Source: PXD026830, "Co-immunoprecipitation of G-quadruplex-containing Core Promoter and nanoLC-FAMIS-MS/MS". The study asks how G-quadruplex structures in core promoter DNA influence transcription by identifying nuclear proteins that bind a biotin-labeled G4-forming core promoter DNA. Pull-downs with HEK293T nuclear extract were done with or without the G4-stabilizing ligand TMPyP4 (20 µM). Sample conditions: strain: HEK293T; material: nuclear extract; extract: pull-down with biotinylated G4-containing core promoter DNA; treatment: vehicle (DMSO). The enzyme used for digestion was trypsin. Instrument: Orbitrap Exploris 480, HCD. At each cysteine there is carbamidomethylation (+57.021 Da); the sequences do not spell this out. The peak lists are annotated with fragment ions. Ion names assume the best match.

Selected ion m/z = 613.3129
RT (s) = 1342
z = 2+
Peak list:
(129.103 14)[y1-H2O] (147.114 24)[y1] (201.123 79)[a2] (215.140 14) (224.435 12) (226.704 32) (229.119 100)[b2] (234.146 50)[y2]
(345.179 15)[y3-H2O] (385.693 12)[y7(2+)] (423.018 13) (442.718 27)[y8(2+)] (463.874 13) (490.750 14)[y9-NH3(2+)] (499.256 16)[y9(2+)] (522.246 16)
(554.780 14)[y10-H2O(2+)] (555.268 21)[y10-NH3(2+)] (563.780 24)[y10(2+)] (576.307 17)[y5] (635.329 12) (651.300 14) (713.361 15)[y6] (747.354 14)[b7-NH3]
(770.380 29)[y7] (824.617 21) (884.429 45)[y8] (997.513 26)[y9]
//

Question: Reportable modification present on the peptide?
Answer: The answer is no.

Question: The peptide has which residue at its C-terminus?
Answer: Lysine (K).

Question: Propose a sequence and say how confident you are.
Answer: VEINGHNVESK - almost certain, 99%